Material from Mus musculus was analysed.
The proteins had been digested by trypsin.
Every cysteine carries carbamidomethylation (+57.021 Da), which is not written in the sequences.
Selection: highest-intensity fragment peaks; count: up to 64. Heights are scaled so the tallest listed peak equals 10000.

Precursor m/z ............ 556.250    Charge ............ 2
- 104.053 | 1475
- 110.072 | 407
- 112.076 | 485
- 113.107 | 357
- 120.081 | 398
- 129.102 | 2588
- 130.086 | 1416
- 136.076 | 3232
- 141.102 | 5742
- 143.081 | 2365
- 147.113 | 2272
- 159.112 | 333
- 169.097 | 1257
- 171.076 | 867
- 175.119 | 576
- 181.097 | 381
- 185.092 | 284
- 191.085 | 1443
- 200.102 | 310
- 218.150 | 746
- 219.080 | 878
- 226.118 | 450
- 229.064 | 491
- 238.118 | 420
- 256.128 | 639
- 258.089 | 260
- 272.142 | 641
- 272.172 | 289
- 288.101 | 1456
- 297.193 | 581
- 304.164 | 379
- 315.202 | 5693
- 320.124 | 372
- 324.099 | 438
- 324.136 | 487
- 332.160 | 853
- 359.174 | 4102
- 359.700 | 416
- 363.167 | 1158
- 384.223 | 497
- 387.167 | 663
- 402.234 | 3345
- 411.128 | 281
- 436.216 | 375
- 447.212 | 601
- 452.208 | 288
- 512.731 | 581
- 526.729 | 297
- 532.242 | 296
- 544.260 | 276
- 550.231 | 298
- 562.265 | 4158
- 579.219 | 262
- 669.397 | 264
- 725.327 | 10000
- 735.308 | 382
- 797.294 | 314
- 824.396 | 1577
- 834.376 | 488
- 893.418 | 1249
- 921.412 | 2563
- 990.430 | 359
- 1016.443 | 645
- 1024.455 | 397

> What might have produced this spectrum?
#1 SMS[Dehydrated]VYCSPAK (90%)

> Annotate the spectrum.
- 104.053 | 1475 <imm M>
- 110.072 | 407 <none>
- 112.076 | 485 <none>
- 113.107 | 357 <none>
- 120.081 | 398 <none>
- 129.102 | 2588 <y1-H2O+>
- 130.086 | 1416 <y1-NH3+>
- 136.076 | 3232 <imm Y>
- 141.102 | 5742 <internal-S[Dehydrated]V-CO>
- 143.081 | 2365 <none>
- 147.113 | 2272 <y1+>
- 159.112 | 333 <none>
- 169.097 | 1257 <internal-S[Dehydrated]V>
- 171.076 | 867 <none>
- 175.119 | 576 <none>
- 181.097 | 381 <none>
- 185.092 | 284 <internal-SP>
- 191.085 | 1443 <a2+>
- 200.102 | 310 <none>
- 218.150 | 746 <y2+>
- 219.080 | 878 <b2+>
- 226.118 | 450 <none>
- 229.064 | 491 <none>
- 238.118 | 420 <internal-SPA-H2O>
- 256.128 | 639 <internal-SPA>
- 258.089 | 260 <none>
- 272.142 | 641 <none>
- 272.172 | 289 <none>
- 288.101 | 1456 <b3+>
- 297.193 | 581 <y3-H2O+>
- 304.164 | 379 <none>
- 315.202 | 5693 <y3+>
- 320.124 | 372 <none>
- 324.099 | 438 <internal-YC>
- 324.136 | 487 <none>
- 332.160 | 853 <internal-S[Dehydrated]VY>
- 359.174 | 4102 <a4+>
- 359.700 | 416 <none>
- 363.167 | 1158 <y6++>
- 384.223 | 497 <y4-H2O+>
- 387.167 | 663 <b4+>
- 402.234 | 3345 <y4+>
- 411.128 | 281 <none>
- 436.216 | 375 <none>
- 447.212 | 601 <y8++>
- 452.208 | 288 <none>
- 512.731 | 581 <y9++>
- 526.729 | 297 <none>
- 532.242 | 296 <none>
- 544.260 | 276 <none>
- 550.231 | 298 <b5+>
- 562.265 | 4158 <y5+>
- 579.219 | 262 <none>
- 669.397 | 264 <none>
- 725.327 | 10000 <y6+>
- 735.308 | 382 <none>
- 797.294 | 314 <b7+>
- 824.396 | 1577 <y7+>
- 834.376 | 488 <none>
- 893.418 | 1249 <y8+>
- 921.412 | 2563 <none>
- 990.430 | 359 <none>
- 1016.443 | 645 <none>
- 1024.455 | 397 <y9+>